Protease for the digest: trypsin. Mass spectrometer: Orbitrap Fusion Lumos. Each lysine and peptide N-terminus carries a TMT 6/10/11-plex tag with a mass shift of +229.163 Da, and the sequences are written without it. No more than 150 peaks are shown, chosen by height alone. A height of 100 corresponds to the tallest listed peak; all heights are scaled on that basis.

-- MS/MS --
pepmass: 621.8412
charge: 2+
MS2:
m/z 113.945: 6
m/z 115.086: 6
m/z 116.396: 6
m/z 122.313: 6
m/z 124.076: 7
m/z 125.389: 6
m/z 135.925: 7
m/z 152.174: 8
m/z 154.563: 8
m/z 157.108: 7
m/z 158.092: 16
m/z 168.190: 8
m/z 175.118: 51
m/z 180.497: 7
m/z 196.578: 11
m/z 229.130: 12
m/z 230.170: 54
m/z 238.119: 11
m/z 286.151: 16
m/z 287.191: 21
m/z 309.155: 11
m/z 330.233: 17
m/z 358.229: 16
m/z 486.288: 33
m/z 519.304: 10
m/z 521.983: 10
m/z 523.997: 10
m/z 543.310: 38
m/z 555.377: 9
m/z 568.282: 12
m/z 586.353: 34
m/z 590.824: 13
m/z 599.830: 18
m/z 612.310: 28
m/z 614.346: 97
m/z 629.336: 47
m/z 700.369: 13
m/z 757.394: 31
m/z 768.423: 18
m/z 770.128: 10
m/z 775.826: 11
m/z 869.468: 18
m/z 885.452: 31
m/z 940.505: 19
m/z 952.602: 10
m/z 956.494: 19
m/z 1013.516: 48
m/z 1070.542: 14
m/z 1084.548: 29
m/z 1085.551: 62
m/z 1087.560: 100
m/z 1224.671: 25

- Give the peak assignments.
  157.11 = y1-H2O, 158.09 = y1-NH3, 175.12 = y1, 229.13 = y2-NH3, 230.17 = cleaved tag, 286.15 = y3-NH3, 287.19 = b1, 330.23 = a2, 358.23 = b2, 486.29 = b3, 543.31 = b4, 586.35 = a5, 612.31 = y7-NH3, 614.35 = b5, 629.34 = y7, 700.37 = y8, 757.39 = y9, 768.42 = b7, 869.47 = b8, 885.45 = y10, 940.51 = b9, 956.49 = y11

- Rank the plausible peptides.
  1. GAQGAPGTAGAR: 99%